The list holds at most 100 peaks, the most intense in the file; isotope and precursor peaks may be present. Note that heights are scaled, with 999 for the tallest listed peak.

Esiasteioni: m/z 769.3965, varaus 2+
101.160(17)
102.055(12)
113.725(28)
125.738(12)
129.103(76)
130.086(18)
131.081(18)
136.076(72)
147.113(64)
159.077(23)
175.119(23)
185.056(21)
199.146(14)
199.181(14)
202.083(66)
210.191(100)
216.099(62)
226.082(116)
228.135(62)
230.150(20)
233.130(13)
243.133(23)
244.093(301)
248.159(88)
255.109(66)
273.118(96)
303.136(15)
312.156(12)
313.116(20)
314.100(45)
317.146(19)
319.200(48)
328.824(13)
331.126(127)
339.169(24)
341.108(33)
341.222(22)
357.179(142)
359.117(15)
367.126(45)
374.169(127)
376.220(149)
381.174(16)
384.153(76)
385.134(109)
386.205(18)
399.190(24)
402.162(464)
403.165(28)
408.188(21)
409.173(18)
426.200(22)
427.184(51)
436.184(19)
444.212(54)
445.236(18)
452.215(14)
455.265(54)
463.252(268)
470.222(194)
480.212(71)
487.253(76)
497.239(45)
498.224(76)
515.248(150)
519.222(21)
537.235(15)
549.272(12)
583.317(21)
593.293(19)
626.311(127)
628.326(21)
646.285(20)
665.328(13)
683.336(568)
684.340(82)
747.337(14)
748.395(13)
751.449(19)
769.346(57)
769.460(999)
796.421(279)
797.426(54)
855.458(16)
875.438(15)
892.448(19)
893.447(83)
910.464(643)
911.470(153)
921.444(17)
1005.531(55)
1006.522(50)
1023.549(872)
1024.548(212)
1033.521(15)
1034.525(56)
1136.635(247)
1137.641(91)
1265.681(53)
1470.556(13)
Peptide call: ASNEIINLGYSGATK [firm, 99%]
Molecular formula: C66H108N18O24; Precursor error: +0.0 ppm; Explained intensity: 75%; Cleavages seen: 13 of 14; From protein: Replicative DNA helicase (dnaC, Q181Q8); Organism: Clostridioides difficile; Residues whose order the peaks leave open: A1-S2
Fragment annotation: 102.055 is Imm-E; 129.103 is y1-H2O; 130.086 is y1-NH3; 131.081 is a2; 136.076 is Imm-Y; 147.113 is y1; 159.077 is b2; 202.083 is internal SN; 216.099 is internal SGA; 226.082 is internal NE-H2O; 228.135 is internal IN; 230.150 is y2-H2O; 243.133 is internal EI; 244.093 is internal NE; 248.159 is y2; 255.109 is b3-H2O; 273.118 is b3; 313.116 is internal SNE-H2O; 317.146 is internal SGAT; 319.200 is y3; 331.126 is internal SNE; 339.169 is internal NEI-H2O; 357.179 is internal NEI; 374.169 is a4; 376.220 is y4; 384.153 is b4-H2O; 385.134 is b4-NH3; 402.162 is b4; 403.165 is b4 13C; 444.212 is internal SNEI; 445.236 is y5-H2O; 463.252 is y5; 487.253 is a5; 497.239 is b5-H2O; 498.224 is b5-NH3; 515.248 is b5; 626.311 is y6; 628.326 is b6; 665.328 is y7-H2O; 683.336 is y7; 684.340 is y7 13C; 796.421 is y8; 797.426 is y8 13C; 855.458 is b8; 892.448 is y9-H2O; 893.447 is y9-NH3; 910.464 is y9; 911.470 is y9 13C; 1005.531 is y10-H2O; 1006.522 is y10-NH3; 1023.549 is y10; 1024.548 is y10 13C; 1136.635 is y11; 1137.641 is y11 13C; 1265.681 is y12

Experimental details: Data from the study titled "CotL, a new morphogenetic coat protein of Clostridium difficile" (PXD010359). Organism of origin: Clostridioides difficile 630. The study characterises CotL, a spore coat protein of Clostridioides difficile needed for assembly of the spore coat and exosporium. Shotgun proteomics of purified spores was used to identify spore proteins. Only one run, from strain 630 spores, is deposited here. enzyme=trypsin. Note that the data were acquired on Q Exactive HF with HCD fragmentation.